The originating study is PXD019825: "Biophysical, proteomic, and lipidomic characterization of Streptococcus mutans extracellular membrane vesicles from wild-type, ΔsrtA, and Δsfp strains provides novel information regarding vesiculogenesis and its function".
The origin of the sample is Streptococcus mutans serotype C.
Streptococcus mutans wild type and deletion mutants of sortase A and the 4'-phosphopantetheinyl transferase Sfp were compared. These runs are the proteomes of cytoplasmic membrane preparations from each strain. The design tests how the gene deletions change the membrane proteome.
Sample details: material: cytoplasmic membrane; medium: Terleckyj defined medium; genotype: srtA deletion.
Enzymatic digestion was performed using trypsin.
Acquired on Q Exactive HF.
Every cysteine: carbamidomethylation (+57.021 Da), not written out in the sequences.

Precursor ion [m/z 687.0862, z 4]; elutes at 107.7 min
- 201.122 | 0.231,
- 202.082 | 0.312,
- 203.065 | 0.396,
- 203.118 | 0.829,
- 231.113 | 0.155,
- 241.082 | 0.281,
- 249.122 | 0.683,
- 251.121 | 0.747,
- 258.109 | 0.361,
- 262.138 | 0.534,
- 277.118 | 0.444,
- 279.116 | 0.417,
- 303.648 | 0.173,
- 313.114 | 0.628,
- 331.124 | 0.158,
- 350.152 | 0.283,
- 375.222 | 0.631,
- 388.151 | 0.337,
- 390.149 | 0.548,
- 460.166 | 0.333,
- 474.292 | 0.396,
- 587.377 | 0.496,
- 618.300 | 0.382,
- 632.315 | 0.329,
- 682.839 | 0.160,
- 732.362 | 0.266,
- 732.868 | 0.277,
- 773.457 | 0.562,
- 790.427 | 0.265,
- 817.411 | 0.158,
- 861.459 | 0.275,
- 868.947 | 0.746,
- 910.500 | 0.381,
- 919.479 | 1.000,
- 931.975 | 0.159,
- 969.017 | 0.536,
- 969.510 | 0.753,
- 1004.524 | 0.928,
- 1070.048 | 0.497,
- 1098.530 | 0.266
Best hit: DSQEFMAVTPDRTDLEHWLVLDK (99%)
Mods: none
Elemental formula: C121H185N31O40S
Theoretical neutral mass: 2744.3116 Da
Matched intensity: 70%
Bonds covered: 14 of 22
Protein: Proline--tRNA ligase (proS, Q8DSJ9)
Protein positions: 206-228
Precursor neutral mass: 2744.316 Da
Peak annotations: y2 (262.138), y3 (375.222), y4 (474.292), y5 (587.377), y6 (773.457), y7 (910.500), y14 2+ (868.947), y15 2+ (919.479), y16 2+ (969.017), y17 2+ (1004.524), y18 2+ (1070.048), b2 (203.065), b3 (331.124), b4 (460.166), b3-H2O (313.114), internal-VT (201.122), internal-EF-CO (249.122), internal-FM-CO (251.121), internal-QE (258.109), internal-EF (277.118), internal-FM (279.116), internal-FMA (350.152), y16 2+ M+1 (969.510)